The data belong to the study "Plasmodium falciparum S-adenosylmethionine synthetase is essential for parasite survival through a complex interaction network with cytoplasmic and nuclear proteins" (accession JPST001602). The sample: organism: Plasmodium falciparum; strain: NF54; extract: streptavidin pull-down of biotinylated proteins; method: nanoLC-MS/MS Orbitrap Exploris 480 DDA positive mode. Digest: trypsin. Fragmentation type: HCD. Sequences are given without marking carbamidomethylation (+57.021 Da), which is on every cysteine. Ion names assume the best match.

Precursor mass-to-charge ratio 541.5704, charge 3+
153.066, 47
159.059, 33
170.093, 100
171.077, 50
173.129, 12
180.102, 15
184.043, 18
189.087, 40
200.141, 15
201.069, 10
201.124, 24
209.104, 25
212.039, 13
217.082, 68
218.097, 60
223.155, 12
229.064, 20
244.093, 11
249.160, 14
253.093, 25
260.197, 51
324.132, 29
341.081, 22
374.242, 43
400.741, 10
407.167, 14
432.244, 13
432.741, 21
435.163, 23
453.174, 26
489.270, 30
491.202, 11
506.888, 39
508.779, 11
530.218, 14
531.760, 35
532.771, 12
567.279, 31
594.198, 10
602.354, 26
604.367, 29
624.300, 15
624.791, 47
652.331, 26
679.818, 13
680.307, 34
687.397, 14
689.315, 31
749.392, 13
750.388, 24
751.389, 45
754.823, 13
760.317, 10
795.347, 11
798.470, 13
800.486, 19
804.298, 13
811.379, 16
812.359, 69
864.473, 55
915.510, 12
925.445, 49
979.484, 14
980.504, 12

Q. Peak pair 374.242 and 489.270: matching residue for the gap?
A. For a gap of 115.028, the match is asparagine (N) with deamidation, with residue mass 115.027.

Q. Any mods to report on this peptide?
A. Yes, the peptide carries deamidation on N10.

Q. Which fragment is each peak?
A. y2 (260.197), y3 (374.242), y4 (489.270), y5 (652.331), y6 (812.359), y7 (925.445), y8 2+ (531.760), y9 2+ (567.279), y10 2+ (624.791), y11 2+ (689.315), y12 2+ (754.823), y6-NH3 (795.347), y11-H2O 2+ (680.307), b2-NH3 (229.064), a2 (218.097), DAH internal (324.132), EDAH internal (453.174)

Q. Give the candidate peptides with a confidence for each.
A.
#1 NMEDAHICYN[Deamidated]NLK: 0.90
#2 NMEDAHICYNN[Deamidated]LK: 0.10